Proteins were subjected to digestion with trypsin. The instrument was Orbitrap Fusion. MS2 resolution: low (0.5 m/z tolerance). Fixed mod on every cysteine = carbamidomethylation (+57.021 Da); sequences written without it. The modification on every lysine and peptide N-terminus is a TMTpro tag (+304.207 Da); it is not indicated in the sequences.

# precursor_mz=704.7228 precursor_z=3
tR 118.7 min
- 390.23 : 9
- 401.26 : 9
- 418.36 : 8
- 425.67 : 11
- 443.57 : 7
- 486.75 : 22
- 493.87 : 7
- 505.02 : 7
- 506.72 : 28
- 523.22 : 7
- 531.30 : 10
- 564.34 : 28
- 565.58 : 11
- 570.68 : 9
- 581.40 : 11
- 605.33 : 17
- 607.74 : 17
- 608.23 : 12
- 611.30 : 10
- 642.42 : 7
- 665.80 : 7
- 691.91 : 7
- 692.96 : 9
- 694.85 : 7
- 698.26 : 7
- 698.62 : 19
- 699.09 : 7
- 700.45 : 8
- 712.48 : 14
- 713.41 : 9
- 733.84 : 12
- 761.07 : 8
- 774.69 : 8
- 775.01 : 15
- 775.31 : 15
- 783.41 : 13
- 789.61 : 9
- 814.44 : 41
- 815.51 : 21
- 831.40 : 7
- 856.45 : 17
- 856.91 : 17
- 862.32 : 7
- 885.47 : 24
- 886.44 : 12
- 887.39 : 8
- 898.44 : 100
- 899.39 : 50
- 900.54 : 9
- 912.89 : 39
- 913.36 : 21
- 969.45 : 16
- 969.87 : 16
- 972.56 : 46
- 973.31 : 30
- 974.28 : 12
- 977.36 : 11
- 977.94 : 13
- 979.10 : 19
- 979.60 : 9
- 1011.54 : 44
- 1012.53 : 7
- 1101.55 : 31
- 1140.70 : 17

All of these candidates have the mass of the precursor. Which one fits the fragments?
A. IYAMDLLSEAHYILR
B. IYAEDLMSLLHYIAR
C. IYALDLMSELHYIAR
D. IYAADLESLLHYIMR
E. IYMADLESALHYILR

The answer is IYMADLESALHYILR, option E.

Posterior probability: 0.99
Peak assignments:
mz,ion
390.23,a(1)
401.26,y(3)
418.36,b(1)
486.75,y(8)^2
564.34,y(4)
581.40,b(2)
605.33,b(8)-18^2
607.74,y(10)^2
665.80,y(11)^2
691.91,y(12)-18^2
712.48,b(3)
775.01,b(11)^2
783.41,b(4)
814.44,y(6)
815.51,y(6)+i
856.91,b(12)^2
885.47,y(7)
886.44,y(7)+i
898.44,b(5)
899.39,b(5)+i
912.89,b(13)^2
969.45,b(14)^2
972.56,y(8)
1011.54,b(6)
1012.53,b(6)+i
1101.55,y(9)
1140.70,b(7)